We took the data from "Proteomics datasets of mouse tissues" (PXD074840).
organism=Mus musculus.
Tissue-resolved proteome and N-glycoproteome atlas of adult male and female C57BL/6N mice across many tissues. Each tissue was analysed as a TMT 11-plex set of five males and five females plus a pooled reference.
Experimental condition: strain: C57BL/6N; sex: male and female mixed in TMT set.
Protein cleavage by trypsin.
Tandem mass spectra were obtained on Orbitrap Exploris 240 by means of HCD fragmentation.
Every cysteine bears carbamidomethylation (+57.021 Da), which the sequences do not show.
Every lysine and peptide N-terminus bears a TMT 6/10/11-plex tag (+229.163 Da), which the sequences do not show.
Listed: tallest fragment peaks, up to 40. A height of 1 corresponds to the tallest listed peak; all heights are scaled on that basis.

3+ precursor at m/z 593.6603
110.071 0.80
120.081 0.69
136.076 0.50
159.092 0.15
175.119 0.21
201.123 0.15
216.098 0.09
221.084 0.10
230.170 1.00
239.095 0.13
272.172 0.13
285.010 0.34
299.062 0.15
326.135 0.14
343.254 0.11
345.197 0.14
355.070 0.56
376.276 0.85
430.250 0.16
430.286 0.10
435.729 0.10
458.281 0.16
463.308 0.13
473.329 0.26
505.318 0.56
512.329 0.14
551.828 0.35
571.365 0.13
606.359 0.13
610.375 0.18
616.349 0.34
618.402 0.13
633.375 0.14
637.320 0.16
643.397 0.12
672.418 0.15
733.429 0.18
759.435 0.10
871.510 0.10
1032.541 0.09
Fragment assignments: 110.071 is imm(H), 120.081 is imm(F), 230.170 is tag ion, 376.276 is y1, 463.308 is y2, 610.375 is y3, 637.320 is b3, 1032.541 is b7
ID: MEFPLNAHFSK - high, 99%
Formula: C77[13C]8H129N17[15N]2O20S
Monoisotopic mass: 1777.9591 Da
Share of listed intensity explained: 38%
Backbone bonds with an ion: 5 of 10
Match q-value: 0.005
Organism: Mus musculus
Precursor neutral mass: 1777.959 Da